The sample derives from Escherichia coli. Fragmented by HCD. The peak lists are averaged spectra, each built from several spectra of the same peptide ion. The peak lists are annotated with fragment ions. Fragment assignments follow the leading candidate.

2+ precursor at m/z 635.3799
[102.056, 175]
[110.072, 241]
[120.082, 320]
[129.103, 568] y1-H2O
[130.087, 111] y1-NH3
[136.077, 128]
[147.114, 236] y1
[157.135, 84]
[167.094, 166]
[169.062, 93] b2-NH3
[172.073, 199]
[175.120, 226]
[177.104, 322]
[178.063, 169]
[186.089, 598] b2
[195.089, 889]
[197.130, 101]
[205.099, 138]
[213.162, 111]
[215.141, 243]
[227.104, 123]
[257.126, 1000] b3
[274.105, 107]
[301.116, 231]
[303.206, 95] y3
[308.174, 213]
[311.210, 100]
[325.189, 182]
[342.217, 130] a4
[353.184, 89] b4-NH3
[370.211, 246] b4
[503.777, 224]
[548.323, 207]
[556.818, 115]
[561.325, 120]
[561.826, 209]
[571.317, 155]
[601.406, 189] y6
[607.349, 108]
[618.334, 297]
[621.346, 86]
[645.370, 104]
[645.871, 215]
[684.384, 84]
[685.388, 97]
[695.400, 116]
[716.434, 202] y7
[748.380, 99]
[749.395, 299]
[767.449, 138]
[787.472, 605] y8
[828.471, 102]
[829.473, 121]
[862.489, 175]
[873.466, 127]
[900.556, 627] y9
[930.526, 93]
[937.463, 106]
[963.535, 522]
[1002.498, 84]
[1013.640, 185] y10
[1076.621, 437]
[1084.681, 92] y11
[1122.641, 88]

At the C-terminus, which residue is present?
K (lysine).

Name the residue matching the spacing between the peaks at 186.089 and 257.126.
A difference of 71.037 is observed; it matches alanine (A), residue mass 71.037.

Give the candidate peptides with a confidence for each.
ANALLADGLKGVK
Certainty: near certain, 99%
Close rivals: none in contention

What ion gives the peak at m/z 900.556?
The m/z 900.556 peak is y9, meaning the last 9 residues (LADGLKGVK), charge 1+.

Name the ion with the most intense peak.
m/z 257.126, ion b3, the first 3 residues (ANA), charge 1+.

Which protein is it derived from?
Phosphoglucomutase (pgm, P36938), residues 177 to 189.